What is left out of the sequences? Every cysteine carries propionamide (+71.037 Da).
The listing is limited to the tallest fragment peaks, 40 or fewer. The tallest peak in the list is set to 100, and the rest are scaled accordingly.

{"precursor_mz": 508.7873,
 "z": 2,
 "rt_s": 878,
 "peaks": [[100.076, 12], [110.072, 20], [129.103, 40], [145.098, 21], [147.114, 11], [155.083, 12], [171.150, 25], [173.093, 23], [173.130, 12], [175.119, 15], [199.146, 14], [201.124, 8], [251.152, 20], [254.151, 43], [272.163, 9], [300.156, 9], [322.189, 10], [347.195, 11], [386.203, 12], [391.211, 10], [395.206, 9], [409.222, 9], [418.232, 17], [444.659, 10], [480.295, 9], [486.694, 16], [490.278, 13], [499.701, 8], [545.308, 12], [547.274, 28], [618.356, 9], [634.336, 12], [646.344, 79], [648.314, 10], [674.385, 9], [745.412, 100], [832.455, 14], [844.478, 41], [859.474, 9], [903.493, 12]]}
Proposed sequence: ATVVVEAAEK (0.99)
PTMs: none
Precursor error: +5.0 ppm
Protein: DNA processing protein (SAMN02745219_01321, A0A1M6EXR1)
Location: 226-235
Assigned peaks:
129.10 → y1-H2O
145.10 → a2
147.11 → y1
155.08 → b2-H2O
171.15 → internal-VV-CO
173.09 → b2
173.13 → internal-TV-CO
199.15 → internal-VV
201.12 → internal-TV
254.15 → b3-H2O
272.16 → b3
300.16 → internal-VEA
347.20 → y3
418.23 → y4
547.27 → y5
646.34 → y6
745.41 → y7
844.48 → y8

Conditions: Taxonomy: Desulfofundulus sp. TPOSR. The sample: strain: TPOSR (DSM 110707); genome: GCF_011393055.1; material: cells; treatment: lactate (20 mM) as electron donor; time: mid-exponential phase. The enzyme used for digestion was trypsin. Instrument: Orbitrap Exploris 480, HCD.